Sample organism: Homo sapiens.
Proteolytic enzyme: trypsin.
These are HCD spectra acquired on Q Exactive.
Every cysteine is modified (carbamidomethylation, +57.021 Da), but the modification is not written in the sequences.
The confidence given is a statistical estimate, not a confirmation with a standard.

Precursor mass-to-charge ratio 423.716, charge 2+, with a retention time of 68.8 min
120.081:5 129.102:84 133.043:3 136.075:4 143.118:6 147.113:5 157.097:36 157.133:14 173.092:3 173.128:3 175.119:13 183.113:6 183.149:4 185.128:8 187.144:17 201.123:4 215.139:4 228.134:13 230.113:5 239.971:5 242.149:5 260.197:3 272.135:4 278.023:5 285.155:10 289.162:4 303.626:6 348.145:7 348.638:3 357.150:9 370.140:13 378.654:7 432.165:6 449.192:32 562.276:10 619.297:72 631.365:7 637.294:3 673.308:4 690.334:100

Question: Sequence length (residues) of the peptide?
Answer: It has 7 residues.

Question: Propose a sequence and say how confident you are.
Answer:
1. [Carbamyl]-IAGLCNR	fairly high, 85%

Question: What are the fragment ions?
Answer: 690.334 y6, 129.102 a1, 619.297 y5, 157.097 b1, 449.192 y3, 175.119 y1, 228.134 b2, 562.276 y4, 285.155 b3, 432.165 y3-NH3, 242.149 internal-AGL, 272.135 y2-NH3, 289.162 y2, 673.308 y6-NH3, 133.043 imm. C(cam)

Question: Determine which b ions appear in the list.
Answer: b1, b2 and b3.

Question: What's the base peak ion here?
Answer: The ion y6 accounts for m/z 690.334: the last 6 residues (AGLCNR), charge 1+.

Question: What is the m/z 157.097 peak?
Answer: It is b1 at m/z 157.097: the first residue (I), charge 1+.

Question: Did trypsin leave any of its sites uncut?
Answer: No missed cleavages.